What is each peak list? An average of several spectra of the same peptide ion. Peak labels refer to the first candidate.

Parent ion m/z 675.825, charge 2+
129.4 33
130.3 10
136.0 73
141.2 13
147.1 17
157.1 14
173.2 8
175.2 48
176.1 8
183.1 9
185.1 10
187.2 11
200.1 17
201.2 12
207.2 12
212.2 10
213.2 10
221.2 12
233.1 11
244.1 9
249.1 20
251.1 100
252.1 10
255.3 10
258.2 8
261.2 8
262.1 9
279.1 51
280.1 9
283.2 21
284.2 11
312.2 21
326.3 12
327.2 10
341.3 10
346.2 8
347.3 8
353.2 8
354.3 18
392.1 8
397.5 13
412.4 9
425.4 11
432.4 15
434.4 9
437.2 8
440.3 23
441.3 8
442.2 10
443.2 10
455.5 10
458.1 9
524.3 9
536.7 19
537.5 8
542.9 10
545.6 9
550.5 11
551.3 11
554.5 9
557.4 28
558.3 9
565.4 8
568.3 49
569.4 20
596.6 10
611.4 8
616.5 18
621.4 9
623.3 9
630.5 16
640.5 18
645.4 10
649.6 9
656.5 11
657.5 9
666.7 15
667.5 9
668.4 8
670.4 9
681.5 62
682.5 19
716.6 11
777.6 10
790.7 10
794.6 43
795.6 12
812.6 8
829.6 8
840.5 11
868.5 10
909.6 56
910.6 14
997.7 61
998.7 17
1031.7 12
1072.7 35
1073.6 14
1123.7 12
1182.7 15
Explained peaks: 136.0 imm(Y) | 175.2 y1 | 251.1 a2 | 261.2 b2-H2O | 279.1 b2 | 312.2 y2 | 341.3 y5++ | 440.3 y3 | 441.3 y3 M+1 | 442.2 b3 | 455.5 y7++ | 557.4 b4 | 558.3 b4 M+1 | 568.3 y4 | 569.4 y4 M+1 | 670.4 b5 | 681.5 y5 | 682.5 y5 M+1 | 794.6 y6 | 795.6 y6 M+1 | 909.6 y7 | 910.6 y7 M+1 | 1072.7 y8 | 1073.6 y8 M+1
Best match: DYYDLLQQHR [almost certain]
PTMs: none; Theoretical neutral mass: 1349.6364 Da; Matched intensity: 44%; Cleavages seen: 8 of 9; Residues whose order the peaks leave open: D1-Y2

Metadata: The specimen is from Zea mays. Fragmentation mode: HCD. Fragment tolerance: 0.5 m/z.